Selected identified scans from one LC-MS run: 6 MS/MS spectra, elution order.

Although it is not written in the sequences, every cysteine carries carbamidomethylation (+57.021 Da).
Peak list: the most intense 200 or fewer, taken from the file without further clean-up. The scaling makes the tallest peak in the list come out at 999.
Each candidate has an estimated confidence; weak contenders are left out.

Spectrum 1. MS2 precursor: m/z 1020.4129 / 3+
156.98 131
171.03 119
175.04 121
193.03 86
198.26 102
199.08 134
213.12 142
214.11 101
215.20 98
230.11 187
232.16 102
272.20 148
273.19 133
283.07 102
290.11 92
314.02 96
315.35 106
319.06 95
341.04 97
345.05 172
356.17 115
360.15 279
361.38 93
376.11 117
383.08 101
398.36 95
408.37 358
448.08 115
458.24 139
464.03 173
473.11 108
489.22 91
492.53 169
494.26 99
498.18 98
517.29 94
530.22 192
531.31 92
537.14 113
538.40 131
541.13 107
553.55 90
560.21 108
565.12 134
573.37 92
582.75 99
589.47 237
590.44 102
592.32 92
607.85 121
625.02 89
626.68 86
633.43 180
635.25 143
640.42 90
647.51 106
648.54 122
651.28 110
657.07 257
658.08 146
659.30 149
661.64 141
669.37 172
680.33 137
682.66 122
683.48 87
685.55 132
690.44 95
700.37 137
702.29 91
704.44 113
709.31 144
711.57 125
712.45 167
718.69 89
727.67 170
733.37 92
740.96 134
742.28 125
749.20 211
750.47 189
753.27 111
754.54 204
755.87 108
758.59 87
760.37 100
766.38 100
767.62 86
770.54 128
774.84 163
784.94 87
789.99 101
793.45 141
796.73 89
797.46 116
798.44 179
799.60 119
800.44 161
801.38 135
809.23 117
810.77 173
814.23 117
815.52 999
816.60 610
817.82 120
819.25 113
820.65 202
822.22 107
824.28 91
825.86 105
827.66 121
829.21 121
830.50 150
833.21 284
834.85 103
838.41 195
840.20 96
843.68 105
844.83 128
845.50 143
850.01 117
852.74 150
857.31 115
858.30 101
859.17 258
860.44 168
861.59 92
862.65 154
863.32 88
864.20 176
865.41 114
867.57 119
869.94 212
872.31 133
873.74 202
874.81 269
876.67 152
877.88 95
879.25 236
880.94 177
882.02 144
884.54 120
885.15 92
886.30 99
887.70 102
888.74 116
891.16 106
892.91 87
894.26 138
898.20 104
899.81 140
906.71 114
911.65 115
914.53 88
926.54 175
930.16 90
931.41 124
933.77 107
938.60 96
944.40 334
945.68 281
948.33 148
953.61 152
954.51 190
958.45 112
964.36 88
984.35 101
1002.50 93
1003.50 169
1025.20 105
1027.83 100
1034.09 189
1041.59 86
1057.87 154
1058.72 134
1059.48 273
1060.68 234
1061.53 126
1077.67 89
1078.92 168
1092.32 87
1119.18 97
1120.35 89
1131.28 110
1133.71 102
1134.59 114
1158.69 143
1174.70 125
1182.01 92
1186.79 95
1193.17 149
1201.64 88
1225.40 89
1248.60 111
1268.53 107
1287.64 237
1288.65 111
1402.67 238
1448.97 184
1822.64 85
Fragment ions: y1 175.04; y2 or b3 232.16; b4 319.06; y3 360.15; b5 376.11; y8++ 408.37; y6 589.47; y6 isotope 590.44; b16++ 750.47; y8 815.52; y8 isotope 816.60; y17++ 911.65; y9 944.40; y20++ 1034.09; y10 1059.48; y11 1158.69; y12 1287.64; y12 isotope 1288.65; y13 1402.67
Best match: GSSSGATQDSDSSATCSADEVDEPEGGDKGR (90%)
Mods: only the fixed ones
Elemental formula: C115H183N37O59S
Calculated monoisotopic mass: 3058.2178 Da
Neutral mass: 3058.217 Da

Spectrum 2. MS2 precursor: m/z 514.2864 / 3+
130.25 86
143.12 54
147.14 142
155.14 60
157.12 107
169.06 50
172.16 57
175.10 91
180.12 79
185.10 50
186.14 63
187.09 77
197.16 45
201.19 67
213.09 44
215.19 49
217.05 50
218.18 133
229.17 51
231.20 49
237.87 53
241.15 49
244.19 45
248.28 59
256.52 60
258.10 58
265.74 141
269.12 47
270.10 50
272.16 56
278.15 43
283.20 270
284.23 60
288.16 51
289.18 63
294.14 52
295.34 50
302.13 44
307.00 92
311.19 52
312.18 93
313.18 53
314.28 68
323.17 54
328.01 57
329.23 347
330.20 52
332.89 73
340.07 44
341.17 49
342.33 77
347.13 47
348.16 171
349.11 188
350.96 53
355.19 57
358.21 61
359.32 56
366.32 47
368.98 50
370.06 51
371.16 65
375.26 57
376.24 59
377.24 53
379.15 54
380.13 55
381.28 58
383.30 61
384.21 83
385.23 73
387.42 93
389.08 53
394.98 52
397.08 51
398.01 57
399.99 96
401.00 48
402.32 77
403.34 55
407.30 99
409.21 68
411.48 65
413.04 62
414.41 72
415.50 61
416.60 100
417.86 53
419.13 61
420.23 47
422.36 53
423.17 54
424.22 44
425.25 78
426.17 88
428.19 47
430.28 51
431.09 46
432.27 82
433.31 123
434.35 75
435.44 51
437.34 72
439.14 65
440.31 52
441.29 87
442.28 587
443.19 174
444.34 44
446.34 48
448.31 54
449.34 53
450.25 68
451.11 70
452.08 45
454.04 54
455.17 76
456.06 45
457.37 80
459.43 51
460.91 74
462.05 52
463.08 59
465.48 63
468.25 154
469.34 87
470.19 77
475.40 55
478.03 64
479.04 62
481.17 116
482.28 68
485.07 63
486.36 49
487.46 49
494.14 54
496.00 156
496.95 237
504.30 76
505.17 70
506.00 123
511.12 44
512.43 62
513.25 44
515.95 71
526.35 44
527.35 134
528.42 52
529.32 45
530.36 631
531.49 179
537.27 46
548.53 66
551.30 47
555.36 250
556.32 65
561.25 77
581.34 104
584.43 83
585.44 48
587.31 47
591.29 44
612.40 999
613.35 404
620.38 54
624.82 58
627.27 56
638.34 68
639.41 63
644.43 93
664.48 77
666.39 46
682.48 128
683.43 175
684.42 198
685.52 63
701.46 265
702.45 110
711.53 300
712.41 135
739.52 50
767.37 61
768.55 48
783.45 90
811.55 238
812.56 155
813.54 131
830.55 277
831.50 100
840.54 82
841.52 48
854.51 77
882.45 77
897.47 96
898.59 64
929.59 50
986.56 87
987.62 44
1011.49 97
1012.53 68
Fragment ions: y1 147.14; y5++ 265.74; b6++ 307.00; b3-NH3 312.18; b3 329.23; y4 433.31; b4 442.28; b4 isotope 443.19; a5 527.35; y5 530.36; y5 isotope 531.49; b5 555.36; b5 isotope 556.32; a6 584.43; b6 612.40; b6 isotope 613.35; y6 644.43; y7 701.46; y7 isotope 702.45; b7 711.53; b7 isotope 712.41; y8 830.55; y8 isotope 831.50; b8 840.54; b8 isotope 841.52; b9 897.47; b9 isotope 898.59; y9 929.59; y10 986.56; y10 isotope 987.62; b10 1011.49; b10 isotope 1012.53
Best match: RGDIIGVEGNPGKTK (99%)
Mods: none
Elemental formula: C65H113N21O22
Calculated monoisotopic mass: 1539.8369 Da
Neutral mass: 1539.837 Da

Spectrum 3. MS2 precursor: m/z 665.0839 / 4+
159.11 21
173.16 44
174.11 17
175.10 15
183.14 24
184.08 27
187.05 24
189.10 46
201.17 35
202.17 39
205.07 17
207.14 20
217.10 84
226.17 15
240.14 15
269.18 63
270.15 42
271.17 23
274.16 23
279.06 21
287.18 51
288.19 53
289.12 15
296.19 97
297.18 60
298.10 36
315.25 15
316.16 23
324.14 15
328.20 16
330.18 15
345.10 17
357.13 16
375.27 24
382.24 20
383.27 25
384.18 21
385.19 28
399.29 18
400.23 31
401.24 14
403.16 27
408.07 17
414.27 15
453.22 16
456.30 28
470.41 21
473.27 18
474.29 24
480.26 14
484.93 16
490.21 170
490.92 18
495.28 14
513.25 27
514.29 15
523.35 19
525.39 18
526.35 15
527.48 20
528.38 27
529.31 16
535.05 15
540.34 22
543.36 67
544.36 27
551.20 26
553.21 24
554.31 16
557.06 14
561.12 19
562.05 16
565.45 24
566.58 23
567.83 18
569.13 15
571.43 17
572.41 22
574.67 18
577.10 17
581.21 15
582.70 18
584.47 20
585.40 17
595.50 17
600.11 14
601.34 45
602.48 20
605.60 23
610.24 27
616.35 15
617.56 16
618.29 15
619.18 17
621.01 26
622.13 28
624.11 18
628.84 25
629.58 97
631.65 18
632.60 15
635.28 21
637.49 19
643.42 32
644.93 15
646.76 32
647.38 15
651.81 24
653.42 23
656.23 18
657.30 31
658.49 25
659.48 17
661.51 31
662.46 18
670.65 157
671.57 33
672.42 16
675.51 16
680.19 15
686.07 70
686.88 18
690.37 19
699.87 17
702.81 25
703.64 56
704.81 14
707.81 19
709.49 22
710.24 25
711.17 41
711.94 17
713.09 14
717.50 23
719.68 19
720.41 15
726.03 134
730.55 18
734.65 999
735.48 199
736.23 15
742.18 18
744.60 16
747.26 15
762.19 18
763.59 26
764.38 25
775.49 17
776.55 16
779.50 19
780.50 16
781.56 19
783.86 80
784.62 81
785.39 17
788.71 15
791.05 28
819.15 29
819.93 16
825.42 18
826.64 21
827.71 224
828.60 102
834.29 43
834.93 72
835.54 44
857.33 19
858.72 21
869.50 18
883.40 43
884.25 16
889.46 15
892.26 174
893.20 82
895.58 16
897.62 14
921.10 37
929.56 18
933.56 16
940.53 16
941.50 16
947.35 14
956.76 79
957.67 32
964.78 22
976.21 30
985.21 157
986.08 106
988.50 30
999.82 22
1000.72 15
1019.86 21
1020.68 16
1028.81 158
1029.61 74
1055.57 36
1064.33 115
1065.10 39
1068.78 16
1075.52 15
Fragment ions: b3 202.17; y3 400.23; y13+++ 490.21; y4 528.38; y11++ 629.58; y13++ 734.65; y14++ 783.86; y15++ 827.71; y16++ 892.26; y18++ 985.21; y19++ 1028.81; y20++ 1064.33
Best match: GGSISEASGEESVPLGDRGSQEKPRK (99%)
Mods: none
Elemental formula: C108H181N35O43
Calculated monoisotopic mass: 2656.3052 Da
Neutral mass: 2656.306 Da

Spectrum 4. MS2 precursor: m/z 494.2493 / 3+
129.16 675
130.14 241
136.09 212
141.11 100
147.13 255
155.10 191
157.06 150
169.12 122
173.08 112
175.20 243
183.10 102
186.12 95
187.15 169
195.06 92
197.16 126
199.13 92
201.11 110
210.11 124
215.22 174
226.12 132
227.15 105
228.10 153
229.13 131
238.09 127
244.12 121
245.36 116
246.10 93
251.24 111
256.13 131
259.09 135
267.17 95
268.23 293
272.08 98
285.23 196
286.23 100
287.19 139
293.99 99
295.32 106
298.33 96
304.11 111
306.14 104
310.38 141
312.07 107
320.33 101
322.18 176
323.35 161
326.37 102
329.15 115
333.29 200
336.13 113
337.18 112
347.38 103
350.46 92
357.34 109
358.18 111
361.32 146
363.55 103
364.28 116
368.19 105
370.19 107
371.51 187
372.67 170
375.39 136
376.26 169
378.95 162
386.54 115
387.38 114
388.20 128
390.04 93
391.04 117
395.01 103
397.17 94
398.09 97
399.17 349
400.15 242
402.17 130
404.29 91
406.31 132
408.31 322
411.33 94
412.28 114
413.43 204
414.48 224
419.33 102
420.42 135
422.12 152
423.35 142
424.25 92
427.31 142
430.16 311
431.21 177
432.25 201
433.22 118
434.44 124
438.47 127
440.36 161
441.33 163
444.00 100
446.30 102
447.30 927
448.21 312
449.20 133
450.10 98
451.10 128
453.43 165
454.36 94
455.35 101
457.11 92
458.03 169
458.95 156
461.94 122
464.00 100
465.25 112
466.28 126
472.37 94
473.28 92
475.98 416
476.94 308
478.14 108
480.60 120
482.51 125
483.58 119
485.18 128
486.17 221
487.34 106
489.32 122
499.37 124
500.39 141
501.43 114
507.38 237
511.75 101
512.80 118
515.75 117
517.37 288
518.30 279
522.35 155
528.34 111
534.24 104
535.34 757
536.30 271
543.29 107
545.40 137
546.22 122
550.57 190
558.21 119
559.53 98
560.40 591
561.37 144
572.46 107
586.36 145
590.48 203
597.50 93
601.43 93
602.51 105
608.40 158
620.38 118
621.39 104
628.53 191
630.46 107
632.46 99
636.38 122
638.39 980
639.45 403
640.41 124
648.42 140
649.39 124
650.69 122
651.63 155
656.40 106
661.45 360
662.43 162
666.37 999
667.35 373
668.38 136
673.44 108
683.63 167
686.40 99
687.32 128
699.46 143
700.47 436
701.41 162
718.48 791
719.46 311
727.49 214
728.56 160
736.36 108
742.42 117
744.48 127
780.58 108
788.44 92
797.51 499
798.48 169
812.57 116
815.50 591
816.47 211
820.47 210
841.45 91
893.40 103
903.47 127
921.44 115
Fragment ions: imm. Y 136.09; b2 285.23; y3 333.29; y8++ 408.31; y4 447.30; b4 535.34; b4 isotope 536.30; y5 560.40; y5 isotope 561.37; y6 661.45; y6 isotope 662.43; b5 666.37; b5 isotope 667.35; y7 718.48; y7 isotope 719.46; y8 815.50; y8 isotope 816.47; b7 820.47; b8 921.44
Best match: QRYSMPGTLNSRA (99%)
Mods: none
Elemental formula: C61H101N21O20S
Calculated monoisotopic mass: 1479.7252 Da
Neutral mass: 1479.726 Da

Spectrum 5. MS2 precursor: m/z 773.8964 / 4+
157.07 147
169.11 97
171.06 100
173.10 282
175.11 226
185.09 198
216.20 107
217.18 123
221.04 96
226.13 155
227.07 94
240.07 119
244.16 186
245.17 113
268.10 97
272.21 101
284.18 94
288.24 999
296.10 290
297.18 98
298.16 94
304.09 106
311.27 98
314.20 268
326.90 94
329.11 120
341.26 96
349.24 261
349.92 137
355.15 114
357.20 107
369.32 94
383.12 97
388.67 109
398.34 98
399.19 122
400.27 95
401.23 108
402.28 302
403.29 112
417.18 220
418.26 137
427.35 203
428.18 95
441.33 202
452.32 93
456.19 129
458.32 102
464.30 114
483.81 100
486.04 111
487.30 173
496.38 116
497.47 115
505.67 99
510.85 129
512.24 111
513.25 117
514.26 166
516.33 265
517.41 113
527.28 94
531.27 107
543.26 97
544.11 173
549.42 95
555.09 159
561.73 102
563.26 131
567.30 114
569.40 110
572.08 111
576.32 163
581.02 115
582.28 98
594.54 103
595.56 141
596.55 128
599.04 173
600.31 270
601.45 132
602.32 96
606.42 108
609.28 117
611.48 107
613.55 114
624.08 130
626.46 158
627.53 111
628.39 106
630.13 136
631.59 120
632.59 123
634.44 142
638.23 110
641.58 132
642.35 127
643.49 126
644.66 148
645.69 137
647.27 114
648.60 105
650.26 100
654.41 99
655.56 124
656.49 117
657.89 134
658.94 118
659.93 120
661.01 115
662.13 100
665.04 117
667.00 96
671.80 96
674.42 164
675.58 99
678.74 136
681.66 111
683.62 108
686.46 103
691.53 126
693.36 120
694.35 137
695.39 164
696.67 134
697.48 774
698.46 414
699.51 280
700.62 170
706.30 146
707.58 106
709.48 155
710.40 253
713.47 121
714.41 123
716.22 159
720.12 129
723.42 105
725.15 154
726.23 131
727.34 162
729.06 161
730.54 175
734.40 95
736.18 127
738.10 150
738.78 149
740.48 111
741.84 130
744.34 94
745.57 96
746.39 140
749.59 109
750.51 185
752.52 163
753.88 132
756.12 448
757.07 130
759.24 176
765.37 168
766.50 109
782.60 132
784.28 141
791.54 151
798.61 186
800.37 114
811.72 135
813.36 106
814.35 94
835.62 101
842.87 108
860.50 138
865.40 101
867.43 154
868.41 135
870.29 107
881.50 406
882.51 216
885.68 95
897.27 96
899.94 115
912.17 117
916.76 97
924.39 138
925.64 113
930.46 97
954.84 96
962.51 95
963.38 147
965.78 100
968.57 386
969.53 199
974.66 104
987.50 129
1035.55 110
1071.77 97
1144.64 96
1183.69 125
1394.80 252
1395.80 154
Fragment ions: b2 173.10; a3 or y2-H2O 216.20; b3 244.16; y3-NH3 288.24; b4 341.26; y4 402.28; y4 isotope 403.29; b5-NH3 452.32; y6 600.31; y6 isotope 601.45; y7 697.48; y7 isotope 698.46; b16-H2O++ 756.12; b9 867.43; y9 881.50; y9 isotope 882.51; y10 or b10 968.57; y14 1394.80; y14 isotope 1395.80
Best match: TAAPKETPATSSEGVTAVPSEISPSPPTPASK (90%)
Mods: none
Elemental formula: C133H218N34O50
Calculated monoisotopic mass: 3091.5561 Da
Neutral mass: 3091.556 Da

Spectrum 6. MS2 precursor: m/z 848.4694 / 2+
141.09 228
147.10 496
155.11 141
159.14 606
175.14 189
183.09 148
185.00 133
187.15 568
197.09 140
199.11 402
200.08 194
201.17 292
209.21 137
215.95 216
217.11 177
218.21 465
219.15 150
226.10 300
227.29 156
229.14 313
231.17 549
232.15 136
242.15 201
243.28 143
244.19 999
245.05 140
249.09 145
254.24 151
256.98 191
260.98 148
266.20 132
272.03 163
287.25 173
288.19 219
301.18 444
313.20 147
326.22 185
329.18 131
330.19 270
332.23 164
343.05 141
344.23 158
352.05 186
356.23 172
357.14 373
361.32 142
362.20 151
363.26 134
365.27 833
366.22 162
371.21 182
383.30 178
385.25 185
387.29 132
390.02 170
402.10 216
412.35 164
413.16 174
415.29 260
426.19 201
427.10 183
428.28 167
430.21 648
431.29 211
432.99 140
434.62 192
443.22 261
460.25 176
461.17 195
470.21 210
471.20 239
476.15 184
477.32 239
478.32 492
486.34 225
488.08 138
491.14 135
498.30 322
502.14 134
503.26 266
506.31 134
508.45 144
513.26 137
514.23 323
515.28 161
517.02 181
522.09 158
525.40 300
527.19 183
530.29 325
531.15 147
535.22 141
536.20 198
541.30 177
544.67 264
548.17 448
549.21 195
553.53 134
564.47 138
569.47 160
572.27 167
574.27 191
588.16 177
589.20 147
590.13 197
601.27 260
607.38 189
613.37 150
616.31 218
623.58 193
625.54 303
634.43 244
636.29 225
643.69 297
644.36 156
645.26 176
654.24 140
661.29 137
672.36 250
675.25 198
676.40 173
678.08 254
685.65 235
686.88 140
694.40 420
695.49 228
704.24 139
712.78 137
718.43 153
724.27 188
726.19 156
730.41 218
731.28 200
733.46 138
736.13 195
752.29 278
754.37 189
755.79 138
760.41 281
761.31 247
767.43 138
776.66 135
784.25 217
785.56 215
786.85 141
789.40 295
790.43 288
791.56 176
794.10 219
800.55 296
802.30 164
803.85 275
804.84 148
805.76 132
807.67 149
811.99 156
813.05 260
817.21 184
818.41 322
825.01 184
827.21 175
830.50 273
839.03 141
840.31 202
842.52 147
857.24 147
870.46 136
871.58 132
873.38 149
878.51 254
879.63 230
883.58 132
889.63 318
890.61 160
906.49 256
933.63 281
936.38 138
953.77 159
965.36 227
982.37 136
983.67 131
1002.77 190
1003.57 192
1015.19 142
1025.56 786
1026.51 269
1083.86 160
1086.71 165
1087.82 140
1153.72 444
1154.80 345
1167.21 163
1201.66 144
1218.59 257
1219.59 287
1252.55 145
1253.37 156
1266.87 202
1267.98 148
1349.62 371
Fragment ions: y1 147.10; a2 159.14; b2 187.15; y2-NH3 201.17; y2 218.21; b3 301.18; y3 365.27; y3 isotope 366.22; b4-NH3 413.16; b4 430.21; b4 isotope 431.29; y4 478.32; y5 607.38; y6 694.40; y6 isotope 695.49; b7 818.41; y8 878.51; b8 889.63; b8 isotope 890.61; y9 1025.56; y9 isotope 1026.51; y10 1153.72; y10 isotope 1154.80; b11-NH3 1201.66; b11 1218.59
Best match: SVNELKFAISELFAK (99%)
Mods: none
Elemental formula: C79H126N18O23
Calculated monoisotopic mass: 1694.9243 Da
Neutral mass: 1694.924 Da

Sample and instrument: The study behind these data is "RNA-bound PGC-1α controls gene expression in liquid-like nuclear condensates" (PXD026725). Species of origin: Mus musculus. Protease used: trypsin. Low-resolution MS/MS; allow 0.5 m/z on fragment masses.